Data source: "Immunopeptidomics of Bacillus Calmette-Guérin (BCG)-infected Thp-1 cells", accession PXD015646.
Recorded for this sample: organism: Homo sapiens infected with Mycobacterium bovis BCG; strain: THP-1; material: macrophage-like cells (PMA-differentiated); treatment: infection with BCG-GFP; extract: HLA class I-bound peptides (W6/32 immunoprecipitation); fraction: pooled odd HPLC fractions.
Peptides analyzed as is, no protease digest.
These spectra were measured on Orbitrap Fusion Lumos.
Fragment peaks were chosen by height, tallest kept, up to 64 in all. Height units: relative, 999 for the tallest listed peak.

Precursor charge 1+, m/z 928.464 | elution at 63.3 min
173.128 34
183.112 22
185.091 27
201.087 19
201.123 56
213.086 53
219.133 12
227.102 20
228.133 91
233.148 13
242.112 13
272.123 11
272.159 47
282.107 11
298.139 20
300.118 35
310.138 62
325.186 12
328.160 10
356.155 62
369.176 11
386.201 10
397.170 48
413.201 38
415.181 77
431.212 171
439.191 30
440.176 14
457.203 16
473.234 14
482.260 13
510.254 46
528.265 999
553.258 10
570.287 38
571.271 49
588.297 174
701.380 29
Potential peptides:
1) SLAEPPDSL	very high
Elemental formula: C40H65N9O16; Matched intensity: 70%; Protein: Tensin-3 (TNS3, Q68CZ2); Location: 1003-1011; Observed mass: 927.457 Da; Order not shown by the fragments: S1-L2, P6-D7, S8-L9
Peak assignments: 173.128 -> a2, 185.091 -> int PD-CO, 201.087 -> int AE, 201.123 -> b2, 213.086 -> int PD, 219.133 -> y2, 227.102 -> int EP, 272.159 -> b3, 282.107 -> int PDS-H2O, 298.139 -> int AEP, 300.118 -> int PDS, 310.138 -> int PPD, 397.170 -> int PPDS, 413.201 -> y4-H2O, 431.212 -> y4, 510.254 -> y5-H2O, 528.265 -> y5